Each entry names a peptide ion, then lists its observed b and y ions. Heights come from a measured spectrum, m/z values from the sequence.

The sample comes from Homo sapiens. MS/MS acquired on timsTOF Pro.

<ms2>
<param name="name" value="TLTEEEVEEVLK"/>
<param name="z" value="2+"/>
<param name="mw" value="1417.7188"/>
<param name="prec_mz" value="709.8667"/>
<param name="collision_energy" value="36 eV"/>
<mz_array>215.139 316.187 359.265 445.229 488.308 574.272 617.350 703.314 716.419 802.383 845.461 974.504 1103.547 1204.594</mz_array>
<intensity_array>0.68 1.00 0.53 0.41 0.35 0.48 0.27 0.24 0.51 0.38 0.25 0.36 0.14 0.28</intensity_array>
<annotation>"b2" "b3" "y3" "b4" "y4" "b5" "y5" "b6" "y6" "b7" "y7" "y8" "y9" "y10"</annotation>
</ms2>

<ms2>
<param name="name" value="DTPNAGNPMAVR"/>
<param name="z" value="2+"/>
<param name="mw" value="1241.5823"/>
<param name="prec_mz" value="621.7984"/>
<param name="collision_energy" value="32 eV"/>
<mz_array>314.135 573.318 687.361 744.382 815.419 929.462 1026.515</mz_array>
<intensity_array>0.32 0.52 0.97 1.00 0.78 0.37 0.58</intensity_array>
<annotation>"b3" "y5" "y6" "y7" "y8" "y9" "y10"</annotation>
</ms2>

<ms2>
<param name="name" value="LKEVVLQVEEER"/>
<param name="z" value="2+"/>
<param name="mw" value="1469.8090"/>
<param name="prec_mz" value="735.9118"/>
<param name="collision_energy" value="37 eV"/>
<mz_array>304.162 371.229 470.297 562.247 569.366 661.315 682.450 789.374 810.508 902.458 909.577 1001.526 1100.595 1229.637</mz_array>
<intensity_array>1.00 0.69 0.88 0.72 0.65 0.58 0.69 0.69 0.55 0.42 0.08 0.97 0.81 0.30</intensity_array>
<annotation>"y2" "b3" "b4" "y4" "b5" "y5" "b6" "y6" "b7" "y7" "b8" "y8" "y9" "y10"</annotation>
</ms2>

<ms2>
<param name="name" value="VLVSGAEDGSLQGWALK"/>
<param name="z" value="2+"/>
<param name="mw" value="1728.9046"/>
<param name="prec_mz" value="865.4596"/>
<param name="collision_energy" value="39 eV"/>
<mz_array>312.228 331.234 517.313 527.319 574.335 656.361 702.393 771.388 959.531 1028.526 1074.558 1156.584 1203.600 1274.638 1331.659 1418.691</mz_array>
<intensity_array>0.78 0.61 1.00 0.63 0.69 0.85 0.53 0.43 0.34 0.37 0.48 0.28 0.58 0.37 0.55 0.48</intensity_array>
<annotation>"b3" "y3" "y4" "b6" "y5" "b7" "y6" "b8" "y9" "b11" "y10" "b12" "y11" "y12" "y13" "y14"</annotation>
</ms2>

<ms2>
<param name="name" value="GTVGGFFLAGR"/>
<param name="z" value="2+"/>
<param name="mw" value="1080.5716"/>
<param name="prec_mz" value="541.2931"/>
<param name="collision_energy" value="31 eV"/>
<mz_array>303.178 372.188 416.262 519.256 563.330 710.398 767.420 824.441 923.510</mz_array>
<intensity_array>0.12 0.14 0.10 0.09 0.28 0.19 0.46 1.00 0.17</intensity_array>
<annotation>"y3" "b5" "y4" "b6" "y5" "y6" "y7" "y8" "y9"</annotation>
</ms2>